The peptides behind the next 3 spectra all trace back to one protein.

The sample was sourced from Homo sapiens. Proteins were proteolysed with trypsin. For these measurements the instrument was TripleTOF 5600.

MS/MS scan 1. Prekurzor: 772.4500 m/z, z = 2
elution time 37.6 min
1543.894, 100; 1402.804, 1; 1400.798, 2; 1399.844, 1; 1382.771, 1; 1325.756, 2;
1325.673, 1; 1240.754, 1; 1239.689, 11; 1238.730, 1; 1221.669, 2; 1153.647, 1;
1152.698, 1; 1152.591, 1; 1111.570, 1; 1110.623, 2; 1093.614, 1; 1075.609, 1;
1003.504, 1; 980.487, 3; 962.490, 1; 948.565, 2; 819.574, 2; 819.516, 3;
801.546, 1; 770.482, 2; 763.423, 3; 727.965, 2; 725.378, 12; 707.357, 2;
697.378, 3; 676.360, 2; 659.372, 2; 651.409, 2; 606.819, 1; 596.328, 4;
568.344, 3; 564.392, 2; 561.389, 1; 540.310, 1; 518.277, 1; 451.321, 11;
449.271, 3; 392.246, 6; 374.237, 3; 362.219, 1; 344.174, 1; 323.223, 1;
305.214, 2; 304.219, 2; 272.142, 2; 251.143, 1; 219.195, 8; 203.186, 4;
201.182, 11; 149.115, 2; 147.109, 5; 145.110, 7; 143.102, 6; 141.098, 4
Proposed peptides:
* [+304.2054]-SGFEPASLK[+304.2054]: 0.99
Assignments: 305.214 is cleaved tag, 392.246 is b1, 449.271 is b2, 451.321 is y1, 564.392 is y2, 568.344 is a3, 596.328 is b3, 697.378 is a4, 707.357 is b4-H2O, 725.378 is b4, 819.516 is y5, 948.565 is y6, 962.490 is b7-H2O, 980.487 is b7, 1543.894 is parent

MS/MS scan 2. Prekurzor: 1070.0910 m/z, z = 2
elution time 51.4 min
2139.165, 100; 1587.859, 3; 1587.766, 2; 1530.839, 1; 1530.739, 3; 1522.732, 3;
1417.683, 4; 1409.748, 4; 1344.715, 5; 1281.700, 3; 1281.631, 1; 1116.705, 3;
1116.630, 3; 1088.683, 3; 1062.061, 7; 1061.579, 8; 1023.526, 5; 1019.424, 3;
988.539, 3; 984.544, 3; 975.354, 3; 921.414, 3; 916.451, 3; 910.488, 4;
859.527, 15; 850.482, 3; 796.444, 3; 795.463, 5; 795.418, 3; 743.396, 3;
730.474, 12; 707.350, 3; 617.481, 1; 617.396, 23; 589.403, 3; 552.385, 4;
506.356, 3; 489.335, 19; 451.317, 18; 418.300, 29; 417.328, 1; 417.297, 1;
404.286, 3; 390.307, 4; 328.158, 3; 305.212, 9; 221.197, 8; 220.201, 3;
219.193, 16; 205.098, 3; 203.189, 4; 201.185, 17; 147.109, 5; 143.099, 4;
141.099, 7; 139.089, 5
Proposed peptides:
* [+304.2054]-IAQLEEQLDNETK[+304.2054]: 0.99
Assignments: 305.212 is cleaved tag, 390.307 is a1, 418.300 is b1, 451.317 is y1, 489.335 is b2, 589.403 is a3, 617.396 is b3, 730.474 is b4, 795.463 is y4, 859.527 is b5, 910.488 is y5, 1061.579 is parent-NH3++, 1116.630 is b7, 1344.715 is b9, 1587.859 is b11

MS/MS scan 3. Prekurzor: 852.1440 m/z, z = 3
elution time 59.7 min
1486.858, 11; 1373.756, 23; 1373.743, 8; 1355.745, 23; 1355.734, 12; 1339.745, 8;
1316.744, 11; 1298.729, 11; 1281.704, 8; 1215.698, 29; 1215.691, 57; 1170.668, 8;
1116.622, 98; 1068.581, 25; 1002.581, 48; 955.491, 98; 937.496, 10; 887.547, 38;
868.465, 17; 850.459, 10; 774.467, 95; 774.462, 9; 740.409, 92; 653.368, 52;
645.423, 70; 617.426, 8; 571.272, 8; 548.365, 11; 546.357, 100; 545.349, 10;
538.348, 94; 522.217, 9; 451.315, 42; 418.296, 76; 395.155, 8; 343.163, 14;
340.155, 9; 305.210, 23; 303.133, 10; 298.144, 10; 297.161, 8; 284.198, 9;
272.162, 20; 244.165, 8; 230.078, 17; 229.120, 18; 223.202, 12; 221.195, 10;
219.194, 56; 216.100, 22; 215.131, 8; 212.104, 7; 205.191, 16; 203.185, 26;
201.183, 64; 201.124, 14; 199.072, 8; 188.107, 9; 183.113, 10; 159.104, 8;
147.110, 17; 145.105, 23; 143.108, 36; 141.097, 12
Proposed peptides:
* [+304.2054]-LQVELDNVTGLLSQSDSK[+304.2054]: 0.99
Assignments: 183.113 is VT-H2O internal, 201.124 is VT internal, 216.100 is SQ internal, 229.120 is VE internal, 230.078 is DN internal, 272.162 is TGL internal, 284.198 is GLL internal, 305.210 is cleaved tag, 343.163 is LDN internal, 418.296 is b1, 451.315 is y1, 538.348 is y2, 546.357 is b2, 617.426 is a3, 645.423 is b3, 653.368 is y3, 740.409 is y4, 774.467 is b4, 850.459 is y5-H2O, 868.465 is y5, 887.547 is b5, 937.496 is y6-H2O, 955.491 is y6, 1002.581 is b6, 1068.581 is y7, 1116.622 is b7, 1215.691 is b8, 1298.729 is b9-H2O, 1316.744 is b9, 1339.745 is y10, 1355.745 is b10-H2O, 1373.756 is b10, 1486.858 is b11

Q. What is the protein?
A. Myosin-9 (MYH9, P35579).